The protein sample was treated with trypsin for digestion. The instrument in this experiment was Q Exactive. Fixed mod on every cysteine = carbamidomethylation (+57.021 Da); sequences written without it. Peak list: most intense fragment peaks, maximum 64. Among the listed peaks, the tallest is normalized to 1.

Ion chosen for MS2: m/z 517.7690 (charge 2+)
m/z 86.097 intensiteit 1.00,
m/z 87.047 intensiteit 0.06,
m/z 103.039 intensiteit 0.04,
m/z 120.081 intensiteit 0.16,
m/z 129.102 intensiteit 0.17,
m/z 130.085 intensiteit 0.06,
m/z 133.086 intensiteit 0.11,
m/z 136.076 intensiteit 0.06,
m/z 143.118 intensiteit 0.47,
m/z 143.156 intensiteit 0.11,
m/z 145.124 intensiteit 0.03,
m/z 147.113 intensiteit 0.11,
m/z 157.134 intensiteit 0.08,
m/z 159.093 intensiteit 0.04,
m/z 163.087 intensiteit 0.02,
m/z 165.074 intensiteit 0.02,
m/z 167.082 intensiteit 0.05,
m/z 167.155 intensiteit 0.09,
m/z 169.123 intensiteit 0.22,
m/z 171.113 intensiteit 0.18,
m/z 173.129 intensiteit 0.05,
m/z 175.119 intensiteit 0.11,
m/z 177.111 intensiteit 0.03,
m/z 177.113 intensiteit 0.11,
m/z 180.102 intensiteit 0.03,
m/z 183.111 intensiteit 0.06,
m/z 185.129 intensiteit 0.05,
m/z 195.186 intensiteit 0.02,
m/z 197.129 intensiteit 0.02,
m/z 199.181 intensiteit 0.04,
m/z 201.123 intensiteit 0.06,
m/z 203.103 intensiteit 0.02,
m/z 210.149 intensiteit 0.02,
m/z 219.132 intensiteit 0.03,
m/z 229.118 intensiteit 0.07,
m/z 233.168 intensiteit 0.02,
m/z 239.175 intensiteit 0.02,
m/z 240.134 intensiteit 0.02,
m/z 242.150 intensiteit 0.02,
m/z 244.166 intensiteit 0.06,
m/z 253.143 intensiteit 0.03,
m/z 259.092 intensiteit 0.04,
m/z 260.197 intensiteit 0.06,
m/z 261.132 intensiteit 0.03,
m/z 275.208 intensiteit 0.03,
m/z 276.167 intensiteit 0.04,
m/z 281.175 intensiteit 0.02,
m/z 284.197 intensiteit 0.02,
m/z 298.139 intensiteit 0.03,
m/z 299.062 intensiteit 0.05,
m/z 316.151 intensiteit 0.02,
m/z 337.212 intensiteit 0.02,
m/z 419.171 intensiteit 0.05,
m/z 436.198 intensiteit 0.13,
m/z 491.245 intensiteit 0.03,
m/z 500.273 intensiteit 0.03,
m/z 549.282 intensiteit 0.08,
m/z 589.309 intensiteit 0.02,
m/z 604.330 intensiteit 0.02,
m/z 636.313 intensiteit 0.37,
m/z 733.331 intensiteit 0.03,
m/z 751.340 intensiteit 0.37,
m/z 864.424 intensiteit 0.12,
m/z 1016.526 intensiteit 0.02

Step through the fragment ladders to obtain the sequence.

The neutral mass of the precursor (m/z 517.7690, 2+) is 1033.523 Da.

From a start of water plus a proton (19.018), the y ions read from the C-terminal end:
y1 175.119: +156.101 = R
y2 276.167: +101.048 = T
y3 436.198: +160.031 = C(+57.02)
y4 549.282: +113.084 = L/I
y5 636.313: +87.031 = S
y6 751.340: +115.027 = D
y7 864.424: +113.084 = L/I
Final y -> MH+: 170.11 = a gap (could be A + V, or G + L/I, in either order)

Series: b; read from: N-terminus; start: a proton (1.007):
b2 171.113: +170.106 = a gap (could be A + V, or G + L/I, in either order)
b3 284.197: +113.084 = L/I

So far the sequence reads <170.106>LDSLCTR, with masses in place of the unread parts. I and L are not distinguished.

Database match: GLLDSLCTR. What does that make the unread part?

GL accounts for the 170.106 gap (calc. 170.106).
The peptide's calculated mass is 1033.523 Da.

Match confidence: 99%
Assigned peaks:
ion	m/z
immonium L/I	86.097
a_2	143.118
b_2	171.113
SL-CO internal	173.129
y_1	175.119
SL-H2O internal	183.111
SL internal	201.123
LD internal	229.118
y_2	276.167
b_3	284.197
LDS-H2O internal	298.139
LDS internal	316.151
y_3-NH3	419.171
y_3	436.198
y_4	549.282
y_5	636.313
y_6-H2O	733.331
y_6	751.340
y_7	864.424